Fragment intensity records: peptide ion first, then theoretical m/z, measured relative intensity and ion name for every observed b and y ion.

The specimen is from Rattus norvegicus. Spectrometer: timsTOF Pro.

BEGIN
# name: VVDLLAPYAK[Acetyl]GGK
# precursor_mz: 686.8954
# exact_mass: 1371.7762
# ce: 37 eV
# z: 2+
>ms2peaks
#1 204.134(8.4) y2
#2 261.156(28.3) y3
#3 314.171(42.1) b3
#4 427.255(21.3) b4
#5 431.261(30.8) y4
#6 502.298(24.9) y5
#7 540.339(14.5) b5
#8 611.376(11.5) b6
#9 665.362(12.4) y6
#10 762.414(61.6) y7
#11 833.452(100.0) y8
#12 946.536(31.6) y9
#13 1059.620(7.6) y10
#14 1174.647(12.9) y11
#15 1273.715(2.8) y12
END

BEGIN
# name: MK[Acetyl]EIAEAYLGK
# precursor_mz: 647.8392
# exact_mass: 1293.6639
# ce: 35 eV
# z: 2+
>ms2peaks
#1 204.134(42.8) y2
#2 302.153(41.5) b2
#3 317.218(38.9) y3
#4 431.196(41.0) b3
#5 480.282(26.6) y4
#6 544.280(24.5) b4
#7 551.319(24.0) y5
#8 615.317(22.7) b5
#9 680.361(36.3) y6
#10 744.360(24.0) b6
#11 751.398(59.4) y7
#12 815.397(37.5) b7
#13 864.483(100.0) y8
#14 978.460(22.3) b8
#15 993.525(48.5) y9
#16 1163.631(21.0) y10
END

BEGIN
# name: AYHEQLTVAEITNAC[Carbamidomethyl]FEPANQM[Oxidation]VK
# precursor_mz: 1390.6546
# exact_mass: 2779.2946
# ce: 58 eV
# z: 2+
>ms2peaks
#1 629.268(63.1) b5
#2 742.352(100.0) b6
#3 803.408(58.4) y7
#4 942.468(60.0) b8
#5 1013.505(49.2) b9
#6 1079.519(13.8) y9
END

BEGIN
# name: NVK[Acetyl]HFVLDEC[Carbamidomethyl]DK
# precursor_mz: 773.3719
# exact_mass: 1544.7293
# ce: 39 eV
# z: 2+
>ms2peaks
#1 262.140(84.8) y2
#2 384.224(57.1) b3
#3 422.170(60.0) y3
#4 521.283(59.0) b4
#5 551.213(49.5) y4
#6 666.240(50.5) y5
#7 668.352(43.8) b5
#8 767.420(23.8) b6
#9 779.324(100.0) y6
#10 878.392(76.2) y7
#11 880.504(38.1) b7
#12 995.531(72.4) b8
#13 1025.461(49.5) y8
#14 1124.573(20.9) b9
#15 1162.520(65.7) y9
#16 1332.625(28.6) y10
#17 1399.631(55.2) b11
END

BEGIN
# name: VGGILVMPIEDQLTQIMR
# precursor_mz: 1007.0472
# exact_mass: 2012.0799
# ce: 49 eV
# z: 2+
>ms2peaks
#1 327.203(55.6) b4
#2 440.287(64.5) b5
#3 539.355(31.1) b6
#4 547.302(23.3) y4
#5 670.396(61.1) b7
#6 880.532(41.1) b9
#7 1246.646(100.0) y10
#8 1252.661(46.7) b12
#9 1343.699(35.5) y11
#10 1474.739(52.2) y12
END

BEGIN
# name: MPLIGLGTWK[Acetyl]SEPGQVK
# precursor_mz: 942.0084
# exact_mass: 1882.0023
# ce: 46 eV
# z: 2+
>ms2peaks
#1 229.101(18.4) b2
#2 246.181(17.3) y2
#3 342.185(57.0) b3
#4 374.240(11.3) y3
#5 431.261(32.4) y4
#6 455.269(47.2) b4
#7 512.290(30.2) b5
#8 528.314(100.0) y5
#9 625.374(56.1) b6
#10 657.357(21.5) y6
#11 682.396(23.7) b7
#12 744.389(48.6) y7
#13 783.443(47.0) b8
#14 914.494(28.6) y8
#15 969.523(12.6) b9
#16 1100.573(29.1) y9
#17 1139.628(27.1) b10
#18 1201.621(8.6) y10
#19 1226.660(8.9) b11
#20 1258.643(45.5) y11
#21 1355.703(15.3) b12
#22 1371.727(12.6) y12
#23 1428.748(20.8) y13
#24 1509.777(6.0) b14
#25 1541.832(8.0) y14
#26 1637.836(5.3) b15
END

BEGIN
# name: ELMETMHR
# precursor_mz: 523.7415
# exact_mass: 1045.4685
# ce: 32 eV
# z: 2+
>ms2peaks
#1 243.134(19.7) b2
#2 312.178(31.7) y2
#3 443.218(19.0) y3
#4 544.266(100.0) y4
#5 604.265(19.3) b5
#6 673.309(57.2) y5
#7 735.305(37.2) b6
#8 804.349(79.0) y6
#9 917.433(18.6) y7
END

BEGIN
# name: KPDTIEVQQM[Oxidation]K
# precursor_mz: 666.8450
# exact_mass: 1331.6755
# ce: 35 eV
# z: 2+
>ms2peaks
#1 341.182(80.2) b3
#2 422.207(100.0) y3
#3 442.230(83.3) b4
#4 550.265(87.5) y4
#5 555.314(44.8) b5
#6 649.334(42.7) y5
#7 684.356(28.1) b6
#8 778.376(32.3) y6
#9 783.425(39.6) b7
#10 891.460(60.4) y7
#11 911.483(9.4) b8
#12 1039.542(9.4) b9
#13 1107.535(24.0) y9
#14 1186.577(60.4) b10
#15 1204.588(47.9) y10
END

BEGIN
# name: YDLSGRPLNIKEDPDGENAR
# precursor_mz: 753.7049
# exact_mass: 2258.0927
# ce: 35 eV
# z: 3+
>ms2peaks
#1 392.182(48.1) b3
#2 479.214(60.5) b4
#3 536.235(51.9) b5
#4 546.263(58.0) y5
#5 622.299(55.6) y11(2+)
#6 629.351(82.7) b11(2+)
#7 661.290(51.9) y6
#8 692.336(60.5) b6
#9 693.872(96.3) b12(2+)
#10 751.386(88.9) b13(2+)
#11 758.343(90.1) y7
#12 857.426(65.4) b15(2+)
#13 873.370(90.1) y8
#14 934.466(11.1) y17(2+)
#15 991.008(90.1) y18(2+)
#16 1002.412(65.4) y9
#17 1016.516(55.6) b9
#18 1048.522(100.0) y19(2+)
#19 1130.507(71.6) y10
END

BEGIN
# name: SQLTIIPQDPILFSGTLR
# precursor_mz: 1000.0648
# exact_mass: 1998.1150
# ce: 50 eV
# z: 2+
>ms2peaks
#1 216.098(66.4) b2
#2 329.182(40.5) b3
#3 430.230(100.0) b4
#4 533.304(43.5) y5
#5 543.314(46.6) b5
#6 656.398(60.3) b6
#7 793.457(31.3) y7
#8 1003.594(59.5) y9
#9 1118.620(46.6) y10
#10 1343.732(55.0) y12
#11 1456.816(32.8) y13
END